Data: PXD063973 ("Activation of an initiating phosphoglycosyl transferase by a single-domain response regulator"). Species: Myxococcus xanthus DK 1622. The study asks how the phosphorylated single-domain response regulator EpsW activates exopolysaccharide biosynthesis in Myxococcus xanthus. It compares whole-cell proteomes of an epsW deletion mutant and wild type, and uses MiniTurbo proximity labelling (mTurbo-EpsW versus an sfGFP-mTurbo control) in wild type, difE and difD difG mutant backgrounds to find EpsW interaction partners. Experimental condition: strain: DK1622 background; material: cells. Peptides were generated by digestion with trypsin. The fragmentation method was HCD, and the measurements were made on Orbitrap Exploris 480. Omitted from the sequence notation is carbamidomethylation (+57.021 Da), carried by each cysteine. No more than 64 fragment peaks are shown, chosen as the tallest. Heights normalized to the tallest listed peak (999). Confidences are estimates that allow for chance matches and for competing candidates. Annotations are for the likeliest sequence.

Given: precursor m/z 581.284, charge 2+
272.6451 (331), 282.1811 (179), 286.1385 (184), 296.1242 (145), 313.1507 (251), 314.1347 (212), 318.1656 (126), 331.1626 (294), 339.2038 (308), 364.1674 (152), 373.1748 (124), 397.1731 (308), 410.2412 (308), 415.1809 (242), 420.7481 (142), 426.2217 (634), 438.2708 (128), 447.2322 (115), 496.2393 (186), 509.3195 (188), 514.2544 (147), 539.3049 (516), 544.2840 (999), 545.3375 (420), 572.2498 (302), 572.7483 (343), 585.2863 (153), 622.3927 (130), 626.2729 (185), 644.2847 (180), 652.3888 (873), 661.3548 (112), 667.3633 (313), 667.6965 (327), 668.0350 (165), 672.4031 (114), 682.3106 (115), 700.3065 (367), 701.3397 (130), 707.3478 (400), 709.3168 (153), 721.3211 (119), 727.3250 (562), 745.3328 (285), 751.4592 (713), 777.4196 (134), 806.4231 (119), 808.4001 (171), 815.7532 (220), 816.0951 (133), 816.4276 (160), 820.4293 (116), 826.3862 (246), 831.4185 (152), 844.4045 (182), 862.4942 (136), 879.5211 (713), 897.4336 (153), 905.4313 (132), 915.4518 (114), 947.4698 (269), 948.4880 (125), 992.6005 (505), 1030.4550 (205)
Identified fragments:
b4-H2O 313.1507
y3 318.1656
b4 331.1626
b7-H2O 626.2729
b7 644.2847
b8-H2O 727.3250
b8 745.3328
b9-H2O 826.3862
y8 831.4185
b9 844.4045
b10-H2O 897.4336
b10 915.4518
b11 1030.4550
Best match: TGATPSETVADL
ID confidence: confident
Could also be: none
Modified residues: none | Monoisotopic mass: 1160.5561 Da | Matched intensity: 18% | Protein match: Small ribosomal subunit protein bS16 (rpsP, Q1D6I5) | Specificity: one end was not made by the enzyme